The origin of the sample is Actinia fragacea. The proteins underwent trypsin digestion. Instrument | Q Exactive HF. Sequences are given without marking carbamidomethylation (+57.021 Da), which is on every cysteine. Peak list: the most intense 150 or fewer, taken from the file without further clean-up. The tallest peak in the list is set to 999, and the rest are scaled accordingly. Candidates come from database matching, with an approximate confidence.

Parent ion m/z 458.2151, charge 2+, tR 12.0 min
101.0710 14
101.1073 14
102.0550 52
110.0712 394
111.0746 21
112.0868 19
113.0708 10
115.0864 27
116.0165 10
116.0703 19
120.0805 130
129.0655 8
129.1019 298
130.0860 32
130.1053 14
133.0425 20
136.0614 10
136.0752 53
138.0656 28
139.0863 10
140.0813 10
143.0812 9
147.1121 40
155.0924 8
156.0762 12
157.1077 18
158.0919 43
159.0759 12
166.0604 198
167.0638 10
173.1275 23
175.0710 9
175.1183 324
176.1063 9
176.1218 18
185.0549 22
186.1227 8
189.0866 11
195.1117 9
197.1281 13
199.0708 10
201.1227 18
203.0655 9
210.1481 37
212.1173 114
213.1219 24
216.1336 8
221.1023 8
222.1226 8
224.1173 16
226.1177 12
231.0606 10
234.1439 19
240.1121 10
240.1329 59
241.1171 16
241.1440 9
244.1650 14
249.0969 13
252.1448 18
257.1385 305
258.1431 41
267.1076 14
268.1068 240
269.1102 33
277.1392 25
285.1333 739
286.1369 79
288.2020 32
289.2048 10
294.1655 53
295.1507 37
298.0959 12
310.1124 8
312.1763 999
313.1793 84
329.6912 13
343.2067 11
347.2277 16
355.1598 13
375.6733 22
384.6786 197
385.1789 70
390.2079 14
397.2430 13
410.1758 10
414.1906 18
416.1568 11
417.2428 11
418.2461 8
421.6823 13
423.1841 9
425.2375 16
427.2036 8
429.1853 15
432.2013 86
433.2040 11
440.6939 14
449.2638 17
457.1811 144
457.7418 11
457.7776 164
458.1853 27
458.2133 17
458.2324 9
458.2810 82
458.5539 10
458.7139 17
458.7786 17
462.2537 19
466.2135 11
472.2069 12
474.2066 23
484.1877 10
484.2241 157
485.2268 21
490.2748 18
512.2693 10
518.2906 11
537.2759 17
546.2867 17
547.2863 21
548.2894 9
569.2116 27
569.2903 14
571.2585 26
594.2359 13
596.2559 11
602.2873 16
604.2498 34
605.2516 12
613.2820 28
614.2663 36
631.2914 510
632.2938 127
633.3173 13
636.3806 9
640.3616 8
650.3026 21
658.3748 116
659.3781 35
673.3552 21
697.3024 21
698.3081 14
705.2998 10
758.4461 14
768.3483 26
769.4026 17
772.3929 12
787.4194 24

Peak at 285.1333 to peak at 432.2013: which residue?
Measured gap 147.0680 versus residue mass 147.0684: a match to phenylalanine (F).

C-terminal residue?
It is arginine (R).

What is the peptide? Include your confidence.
{"FHFGDHR": 0.99}

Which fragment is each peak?
312.1763 -> y2 | 285.1333 -> b2 | 631.2914 -> y5 | 110.0712 -> imm(H) | 175.1183 -> y1 | 257.1385 -> a2 | 384.6786 -> y6^2 | 484.2241 -> y4 | 457.1811 -> int HFGD | 120.0805 -> imm(F) | 632.2938 -> y5 M+1 | 432.2013 -> b3 | 313.1793 -> y2 M+1 | 286.1369 -> b2 M+1 | 385.1789 -> y6^2 M+1 | 294.1655 -> y2-H2O | 158.0919 -> y1-NH3 | 258.1431 -> a2 M+1 | 295.1507 -> y2-NH3 | 614.2663 -> y5-NH3 | 604.2498 -> b5 | 613.2820 -> y5-H2O | 458.1853 -> int HFGD M+1 | 768.3483 -> y6 | 375.6733 -> y6-H2O^2 | 111.0746 -> imm(H) M+1 | 485.2268 -> y4 M+1 | 112.0868 -> imm(R-NH3) | 414.1906 -> b3-H2O | 176.1218 -> y1 M+1 | 157.1077 -> y1-H2O | 458.2133 -> precursor^2 | 605.2516 -> b5 M+1 | 433.2040 -> b3 M+1 | 466.2135 -> y4-H2O | 410.1758 -> y3-NH3 | 427.2036 -> y3 | 310.1124 -> int GDH

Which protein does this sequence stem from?
GFP-like non-fluorescent chromoprotein FP595 (LOC116302120, A0A6P8ILA5, Actinia tenebrosa), residues 192 to 198; number of other genes with the same peptide: 5.

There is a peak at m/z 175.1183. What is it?
Peak m/z 175.1183 -> y1: the last residue (R), charge 1+.

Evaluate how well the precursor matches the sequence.
The m/z calculates to 458.2146, so the error is +1.0 ppm.